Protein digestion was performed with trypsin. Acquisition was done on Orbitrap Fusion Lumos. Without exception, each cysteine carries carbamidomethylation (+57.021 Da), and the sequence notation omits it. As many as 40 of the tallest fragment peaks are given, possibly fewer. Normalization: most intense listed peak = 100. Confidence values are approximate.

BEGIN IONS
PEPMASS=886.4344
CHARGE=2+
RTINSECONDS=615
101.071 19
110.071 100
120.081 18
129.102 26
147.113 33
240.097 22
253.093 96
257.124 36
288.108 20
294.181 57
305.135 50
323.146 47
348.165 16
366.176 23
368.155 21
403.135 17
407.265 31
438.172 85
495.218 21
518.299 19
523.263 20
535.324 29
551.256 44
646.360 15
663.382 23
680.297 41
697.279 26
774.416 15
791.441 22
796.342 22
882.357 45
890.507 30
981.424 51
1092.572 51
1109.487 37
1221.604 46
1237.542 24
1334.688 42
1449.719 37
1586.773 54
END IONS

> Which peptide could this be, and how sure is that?
GQHDLESDVQQQLFK [very strong]

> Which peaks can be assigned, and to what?
- 110.071: H immonium
- 253.093: int(HD)
- 438.172: b4
- 294.181: y2
- 1586.773: y13
- 981.424: b9
- 1092.572: y9
- 305.135: b3-H2O
- 323.146: b3
- 1221.604: y10
- 882.357: b8
- 551.256: b5
- 1334.688: y11
- 680.297: b6
- 1109.487: b10
- 1449.719: y12
- 257.124: int(QQ)
- 147.113: y1
- 407.265: y3
- 890.507: y7
- 535.324: y4
- 129.102: y1-H2O
- 1237.542: b11
- 366.176: int(HDL)
- 663.382: y5
- 791.441: y6
- 495.218: int(HDLE)
- 523.263: a5
- 518.299: y4-NH3
- 101.071: Q immonium
- 120.081: F immonium
- 774.416: y6-NH3
- 646.360: y5-NH3

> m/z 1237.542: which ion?
The ion b11 gives the peak at m/z 1237.542; it corresponds to the first 11 residues (GQHDLESDVQQ), charge 1+.

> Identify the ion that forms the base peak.
The peak at m/z 110.071 is assigned to H immonium, which represents the immonium ion of histidine.

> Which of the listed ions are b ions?
b3, b4, b5, b6, b8, b9, b10 and b11.